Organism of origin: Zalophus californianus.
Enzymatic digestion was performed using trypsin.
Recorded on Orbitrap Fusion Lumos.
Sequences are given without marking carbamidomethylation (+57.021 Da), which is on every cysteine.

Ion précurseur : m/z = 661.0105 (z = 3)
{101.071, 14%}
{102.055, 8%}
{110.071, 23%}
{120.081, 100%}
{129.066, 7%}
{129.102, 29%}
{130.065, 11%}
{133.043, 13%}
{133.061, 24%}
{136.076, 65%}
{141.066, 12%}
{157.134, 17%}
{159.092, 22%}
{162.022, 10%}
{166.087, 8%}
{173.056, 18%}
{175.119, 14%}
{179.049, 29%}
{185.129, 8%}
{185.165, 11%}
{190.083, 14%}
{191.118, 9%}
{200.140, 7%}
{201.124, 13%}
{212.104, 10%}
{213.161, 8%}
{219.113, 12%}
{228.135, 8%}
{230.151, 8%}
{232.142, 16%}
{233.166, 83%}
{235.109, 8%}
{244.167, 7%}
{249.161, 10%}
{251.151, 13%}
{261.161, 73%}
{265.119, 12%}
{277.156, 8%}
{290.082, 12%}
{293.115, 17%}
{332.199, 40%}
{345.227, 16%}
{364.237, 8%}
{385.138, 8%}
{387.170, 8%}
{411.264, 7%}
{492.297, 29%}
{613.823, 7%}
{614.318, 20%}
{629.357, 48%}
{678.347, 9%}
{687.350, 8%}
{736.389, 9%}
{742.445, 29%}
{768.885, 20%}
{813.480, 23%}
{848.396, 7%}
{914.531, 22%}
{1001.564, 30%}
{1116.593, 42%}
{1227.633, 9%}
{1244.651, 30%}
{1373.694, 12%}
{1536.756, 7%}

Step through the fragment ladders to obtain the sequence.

Precursor m/z = 661.0105, charge = 3+, neutral mass = 1980.010 Da.

y-ion series, C-terminus onward, starting at 19.018 (water plus a proton):
y1 175.119: +156.101 = R
y2 232.142: +57.023 = G
y3 345.227: +113.085 = L/I
y4 492.297: +147.070 = F
y5 629.357: +137.060 = H
y6 742.445: +113.088 = L/I
y7 813.480: +71.035 = A
y8 914.531: +101.051 = T
y9 1001.564: +87.033 = S
y10 1116.593: +115.029 = D
y11 1244.651: +128.058 = Q
y12 1373.694: +129.043 = E
y13 1536.756: +163.062 = Y
From the final y ion to the whole peptide (MH+): 444.26 = a stretch of undetermined residues

b series, reading in from the N-terminus, initial value a proton (1.007):
b2 261.161: +260.154 = a gap that fits F + L/I (order open)
b3 332.199: +71.038 = A

Joining the ladders at b 332.199 and y 1536.756: 113.07 = L/I

That gives (260.154 Da)ALYEQDSTALHFLGR; these steps do not settle the rest. Any L could be I.

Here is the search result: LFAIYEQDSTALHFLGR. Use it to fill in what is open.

Gap 260.154 -> LF (260.152)
Whole peptide: calculated 1980.011 Da, measured 1980.010.

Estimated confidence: 0.99
Peak labels: 101.07 [immonium Q], 102.06 [immonium E], 110.07 [immonium H], 120.08 [immonium F], 136.08 [immonium Y], 157.13 [int. AI-CO], 175.12 [y1], 185.13 [int. AI], 191.12 [int. FA-CO], 219.11 [int. FA], 232.14 [y2], 233.17 [a2], 249.16 [int. IY-CO], 251.15 [int. LH], 261.16 [b2], 265.12 [int. YE-CO], 277.16 [int. IY], 293.12 [int. YE], 332.20 [b3], 345.23 [y3], 492.30 [y4], 613.82 [y11-H2O++], 614.32 [y11-NH3++], 629.36 [y5], 678.35 [y12-H2O++], 687.35 [y12++], 742.45 [y6], 768.89 [y13++], 813.48 [y7], 914.53 [y8], 1001.56 [y9], 1116.59 [y10], 1227.63 [y11-NH3], 1244.65 [y11], 1373.69 [y12], 1536.76 [y13]